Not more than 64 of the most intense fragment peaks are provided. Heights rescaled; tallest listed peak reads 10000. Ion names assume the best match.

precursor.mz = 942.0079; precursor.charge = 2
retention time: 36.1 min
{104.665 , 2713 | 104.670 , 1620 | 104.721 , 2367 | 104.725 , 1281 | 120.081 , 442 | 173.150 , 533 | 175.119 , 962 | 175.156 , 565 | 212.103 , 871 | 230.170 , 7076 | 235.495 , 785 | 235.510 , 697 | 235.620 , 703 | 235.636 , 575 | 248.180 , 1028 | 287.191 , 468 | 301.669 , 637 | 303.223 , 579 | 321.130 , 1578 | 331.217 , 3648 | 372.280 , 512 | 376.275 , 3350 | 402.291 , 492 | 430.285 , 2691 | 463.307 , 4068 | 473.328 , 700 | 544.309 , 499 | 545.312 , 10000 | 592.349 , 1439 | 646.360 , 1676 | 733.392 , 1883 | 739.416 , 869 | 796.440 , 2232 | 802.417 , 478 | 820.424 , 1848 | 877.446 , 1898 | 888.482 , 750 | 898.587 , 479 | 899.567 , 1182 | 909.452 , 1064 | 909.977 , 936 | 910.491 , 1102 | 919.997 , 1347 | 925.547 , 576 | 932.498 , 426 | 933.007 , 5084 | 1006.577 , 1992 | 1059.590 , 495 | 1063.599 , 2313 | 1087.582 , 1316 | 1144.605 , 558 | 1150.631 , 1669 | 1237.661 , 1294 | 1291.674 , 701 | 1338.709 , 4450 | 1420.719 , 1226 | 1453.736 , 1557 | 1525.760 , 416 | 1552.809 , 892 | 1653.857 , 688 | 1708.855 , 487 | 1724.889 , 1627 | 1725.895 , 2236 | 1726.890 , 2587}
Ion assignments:
120.08 → imm(F)
230.17 → whole tag
303.22 → a1
331.22 → b1
376.28 → y1
402.29 → a2
430.29 → b2
463.31 → y2
545.31 → b3
592.35 → y3
646.36 → b4
733.39 → b5
739.42 → y4
796.44 → y5
802.42 → b6-H2O
820.42 → b6
877.45 → b7
933.01 → precursor-H2O^2
1006.58 → y7
1059.59 → a9
1063.60 → y8
1087.58 → b9
1144.61 → b10
1150.63 → y9
1237.66 → y10
1291.67 → b11
1338.71 → y11
1420.72 → b12
1453.74 → y12
1552.81 → y13
Candidates, best first:
1. (tmt)-TVDTSSGPLGFESK(tmt)	0.90
Modifications: a TMT 6/10/11-plex tag on the N-terminus and a TMT 6/10/11-plex tag on K14
Calculated monoisotopic mass: 1882.0090 Da
Mass error: -4.1 ppm
Intensity explained: 66%
Cleavages seen: 12 of 13
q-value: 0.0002
Order taken from the database: P8-L9

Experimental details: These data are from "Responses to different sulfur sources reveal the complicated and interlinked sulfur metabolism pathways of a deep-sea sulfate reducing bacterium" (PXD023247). Sample source (organism): Oceanidesulfovibrio marinus. The sample: run type: fraction series; strain: CS1; material: cells. The proteins underwent trypsin digestion. Mass spectrometer Q Exactive Plus, fragmentation HCD.